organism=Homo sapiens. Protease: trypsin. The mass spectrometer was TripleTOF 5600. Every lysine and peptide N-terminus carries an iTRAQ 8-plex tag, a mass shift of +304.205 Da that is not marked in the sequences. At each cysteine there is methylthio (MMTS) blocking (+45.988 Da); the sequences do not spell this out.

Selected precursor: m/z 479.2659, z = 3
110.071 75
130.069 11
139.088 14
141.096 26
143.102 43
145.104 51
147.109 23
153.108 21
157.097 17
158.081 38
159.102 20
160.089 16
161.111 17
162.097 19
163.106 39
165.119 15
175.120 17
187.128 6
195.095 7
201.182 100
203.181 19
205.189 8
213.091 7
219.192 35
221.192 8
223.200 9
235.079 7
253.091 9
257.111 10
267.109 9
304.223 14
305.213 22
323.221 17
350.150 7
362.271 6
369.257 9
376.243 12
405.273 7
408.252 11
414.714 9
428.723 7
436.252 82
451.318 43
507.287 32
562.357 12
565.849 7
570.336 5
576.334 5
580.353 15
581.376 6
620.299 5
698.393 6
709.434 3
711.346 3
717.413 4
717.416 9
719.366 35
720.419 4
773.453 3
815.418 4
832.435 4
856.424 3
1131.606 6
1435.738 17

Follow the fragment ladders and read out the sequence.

Precursor record: m/z 479.2659 | charge 3+ | neutral mass 1434.776 Da.

Beginning at water plus a proton (19.018), read the y ions from the C-terminus:
y1 451.318: +432.300 = K(+304.21)
y2 580.353: +129.035 = E
y3 717.416: +137.063 = H
y4 832.435: +115.019 = D
Subtracting the last y ion from MH+: 603.35 = a gap, left open

Start at 1.007 (a proton) and follow the b series from the N-terminus:
b1 436.252: +435.245 = M with the terminal +304.21
b2 507.287: +71.035 = A
b4 719.366: +212.079 = a mass that would fit D + P
b5 856.424: +137.058 = H
Mass difference, last b ion to MH+ minus H2O: 561.35 = a mass that would fit E + K(+304.21)

Across the two ladders, b 507.287 to the complement of y 832.435: 97.07 = P

Peptide: MAPDHEK | calculated mass: 1434.775 Da.

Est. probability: 99%
Fragment annotation:
- 110.071: Imm-H
- 305.213: whole tag
- 408.252: a1
- 428.723: b5 2+
- 436.252: b1
- 451.318: y1
- 507.287: b2
- 562.357: y2-H2O
- 576.334: a3
- 580.353: y2
- 717.416: y3
- 719.366: b4
- 815.418: y4-NH3
- 832.435: y4
- 856.424: b5